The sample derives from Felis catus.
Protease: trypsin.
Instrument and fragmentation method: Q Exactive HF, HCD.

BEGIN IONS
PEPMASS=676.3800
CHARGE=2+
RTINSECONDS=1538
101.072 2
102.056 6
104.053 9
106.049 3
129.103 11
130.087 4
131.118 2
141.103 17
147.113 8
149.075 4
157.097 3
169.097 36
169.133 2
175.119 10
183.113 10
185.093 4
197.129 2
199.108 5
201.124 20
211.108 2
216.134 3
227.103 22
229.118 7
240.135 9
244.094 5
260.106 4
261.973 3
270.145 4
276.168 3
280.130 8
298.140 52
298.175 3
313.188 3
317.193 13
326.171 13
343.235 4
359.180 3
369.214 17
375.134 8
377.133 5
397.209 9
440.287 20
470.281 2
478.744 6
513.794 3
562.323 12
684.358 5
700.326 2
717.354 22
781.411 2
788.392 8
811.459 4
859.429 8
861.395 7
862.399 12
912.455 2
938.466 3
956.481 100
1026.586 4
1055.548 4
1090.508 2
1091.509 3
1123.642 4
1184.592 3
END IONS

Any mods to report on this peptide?
The answer is no.

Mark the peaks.
102.06 [a1] | 129.10 [y1-18] | 130.09 [y1-17] | 147.11 [y1] | 201.12 [a2] | 211.11 [b2-18] | 229.12 [b2] | 298.18 [a3] | 326.17 [b3] | 343.24 [y3] | 440.29 [y4] | 470.28 [y8^2] | 513.79 [y9^2] | 562.32 [y10^2] | 811.46 [y7] | 1026.59 [y9] | 1123.64 [y10]

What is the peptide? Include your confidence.
* EVPSKEELPPVK - 0.99

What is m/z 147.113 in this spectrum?
It is y1 at m/z 147.113: the last residue (K), charge 1+.

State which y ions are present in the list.
y1, y3, y4, y7, y8, y9 and y10.

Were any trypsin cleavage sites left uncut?
Count: 1. Location: after K5.